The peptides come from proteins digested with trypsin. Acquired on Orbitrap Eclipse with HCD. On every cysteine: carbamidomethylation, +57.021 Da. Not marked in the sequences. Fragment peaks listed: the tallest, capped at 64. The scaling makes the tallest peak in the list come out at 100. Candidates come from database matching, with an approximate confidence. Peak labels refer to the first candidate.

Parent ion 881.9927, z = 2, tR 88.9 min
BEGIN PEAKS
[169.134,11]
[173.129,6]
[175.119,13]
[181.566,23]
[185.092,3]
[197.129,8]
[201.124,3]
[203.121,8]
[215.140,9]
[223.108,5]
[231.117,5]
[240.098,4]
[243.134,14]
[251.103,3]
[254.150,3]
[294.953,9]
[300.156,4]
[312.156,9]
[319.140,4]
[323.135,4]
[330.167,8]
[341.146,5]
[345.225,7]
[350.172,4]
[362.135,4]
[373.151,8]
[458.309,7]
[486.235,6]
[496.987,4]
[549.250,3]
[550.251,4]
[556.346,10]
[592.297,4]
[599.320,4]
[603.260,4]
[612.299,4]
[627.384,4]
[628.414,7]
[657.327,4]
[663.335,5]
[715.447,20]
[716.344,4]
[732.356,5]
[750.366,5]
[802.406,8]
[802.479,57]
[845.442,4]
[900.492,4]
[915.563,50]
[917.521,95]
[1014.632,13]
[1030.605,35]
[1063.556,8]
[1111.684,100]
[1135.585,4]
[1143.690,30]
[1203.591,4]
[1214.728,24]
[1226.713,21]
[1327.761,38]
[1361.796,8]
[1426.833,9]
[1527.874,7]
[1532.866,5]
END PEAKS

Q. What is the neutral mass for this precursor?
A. The neutral mass is 1761.971 Da, from (m/z − 1.00728) × 2.

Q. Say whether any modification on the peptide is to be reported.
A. Yes. To report: acetylation on K13.

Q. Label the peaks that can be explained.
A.
175.119 → y1 +R
917.521 → y7
1030.605 → y8 +L
1143.690 → y9 +L
1214.728 → y10 +A
1361.796 → y11 +F
1532.866 → y13 +GN
231.117 → b2 +MV
549.250 → b5 +GNF
900.492 → y7-NH3
603.260 → b6-NH3
716.344 → b7-NH3
203.121 → a2
319.140 → int(GNF)

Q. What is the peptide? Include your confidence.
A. MVGNFALLPLNTK[+42.0106]FR - secure, 98%

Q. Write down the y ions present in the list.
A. y1, y7, y8, y9, y10, y11 and y13.

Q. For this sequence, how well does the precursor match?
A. The expected m/z is 881.9873, making the error +6.2 ppm.

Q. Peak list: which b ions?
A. b2 and b5.